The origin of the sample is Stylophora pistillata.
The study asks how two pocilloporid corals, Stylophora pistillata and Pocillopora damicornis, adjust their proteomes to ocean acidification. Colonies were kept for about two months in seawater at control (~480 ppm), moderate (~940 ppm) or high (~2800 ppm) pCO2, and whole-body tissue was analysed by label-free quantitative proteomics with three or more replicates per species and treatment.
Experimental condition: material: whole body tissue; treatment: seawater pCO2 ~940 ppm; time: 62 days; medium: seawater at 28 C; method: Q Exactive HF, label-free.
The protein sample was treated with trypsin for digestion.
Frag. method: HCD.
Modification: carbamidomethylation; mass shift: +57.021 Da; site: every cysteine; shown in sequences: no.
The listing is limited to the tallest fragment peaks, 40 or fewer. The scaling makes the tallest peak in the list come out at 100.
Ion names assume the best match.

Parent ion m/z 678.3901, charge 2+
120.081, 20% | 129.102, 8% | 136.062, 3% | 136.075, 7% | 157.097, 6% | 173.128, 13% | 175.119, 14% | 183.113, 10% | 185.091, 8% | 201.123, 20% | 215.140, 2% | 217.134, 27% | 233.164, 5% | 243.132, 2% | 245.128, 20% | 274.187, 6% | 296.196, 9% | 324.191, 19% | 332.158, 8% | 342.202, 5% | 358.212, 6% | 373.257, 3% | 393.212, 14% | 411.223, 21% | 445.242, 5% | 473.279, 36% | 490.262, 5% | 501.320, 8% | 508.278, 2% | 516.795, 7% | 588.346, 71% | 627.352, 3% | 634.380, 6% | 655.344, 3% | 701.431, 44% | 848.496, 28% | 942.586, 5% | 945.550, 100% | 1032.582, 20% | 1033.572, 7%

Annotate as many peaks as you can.
Imm-F	120.081
int(SP-CO)	157.097
int(IS-CO)	173.128
y1	175.119
a2	183.113
int(SP)	185.091
int(IS)	201.123
int(PF-CO)	217.134
int(PF)	245.128
y2	274.187
a3	296.196
b3	324.191
int(SPF)	332.158
int(PFI)	358.212
y3	373.257
b4-H2O	393.212
b4	411.223
int(ISPF)	445.242
y8++	473.279
b5-H2O	490.262
b5	508.278
y9++	516.795
y5	588.346
a6	627.352
b6	655.344
y6	701.431
y7	848.496
y8	945.550
y9	1032.582

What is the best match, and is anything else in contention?
(-17.03)-QVISPFISQVVR, near certain, 99%